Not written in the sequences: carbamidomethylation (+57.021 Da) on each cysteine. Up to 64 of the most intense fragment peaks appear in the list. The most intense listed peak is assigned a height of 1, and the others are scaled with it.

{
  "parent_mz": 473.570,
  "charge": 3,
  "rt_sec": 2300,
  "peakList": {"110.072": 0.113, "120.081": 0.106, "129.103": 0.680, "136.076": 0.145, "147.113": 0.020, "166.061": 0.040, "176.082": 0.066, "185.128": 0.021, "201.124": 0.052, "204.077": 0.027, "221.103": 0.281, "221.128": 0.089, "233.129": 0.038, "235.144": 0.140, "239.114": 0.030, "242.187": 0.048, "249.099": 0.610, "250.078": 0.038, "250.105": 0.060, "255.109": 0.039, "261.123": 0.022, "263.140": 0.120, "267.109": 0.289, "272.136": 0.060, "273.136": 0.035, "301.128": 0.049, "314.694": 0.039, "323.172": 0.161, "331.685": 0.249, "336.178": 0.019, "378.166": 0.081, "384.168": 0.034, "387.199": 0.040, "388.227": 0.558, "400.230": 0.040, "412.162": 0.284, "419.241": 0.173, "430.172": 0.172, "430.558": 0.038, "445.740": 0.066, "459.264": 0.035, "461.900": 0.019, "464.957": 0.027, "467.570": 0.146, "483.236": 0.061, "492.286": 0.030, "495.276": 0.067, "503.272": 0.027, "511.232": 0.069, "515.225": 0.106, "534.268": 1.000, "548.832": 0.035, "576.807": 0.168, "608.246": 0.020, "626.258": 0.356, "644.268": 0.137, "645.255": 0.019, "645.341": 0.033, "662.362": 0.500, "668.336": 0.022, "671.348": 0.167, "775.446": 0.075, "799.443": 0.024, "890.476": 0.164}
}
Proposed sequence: EHYVDLKDRPF (fairly confident)
PTMs: none
Monoisotopic mass: 1417.6990 Da
Backbone bonds with an ion: 9 of 10
From protein: Nucleoside diphosphate kinase A (NME1, P15531)
Protein positions: 50-60
Organism: Homo sapiens
Neutral mass: 1417.688 Da
Matched peaks: 110.072 = imm H; 120.081 = imm F; 136.076 = imm Y; 239.114 = a2; 242.187 = LK internal; 249.099 = b2-H2O; 263.140 = y2; 267.109 = b2; 272.136 = DR internal; 273.136 = HY-CO internal; 301.128 = HY internal; 323.172 = y5-NH3 2+; 331.685 = y5 2+; 378.166 = YVD internal; 388.227 = y6 2+; 400.230 = KDR internal; 412.162 = b3-H2O; 419.241 = y3; 430.172 = b3; 430.558 = y10 3+; 445.740 = y7 2+; 467.570 = parent-H2O 3+; 495.276 = y8 2+; 511.232 = b4-H2O; 515.225 = HYVD internal; 534.268 = y4; 576.807 = y9 2+; 626.258 = b5-H2O; 644.268 = b5; 645.341 = y10 2+; 662.362 = y5; 775.446 = y6; 890.476 = y7

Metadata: The biological source of the sample is Homo sapiens. Precursors were fragmented using HCD.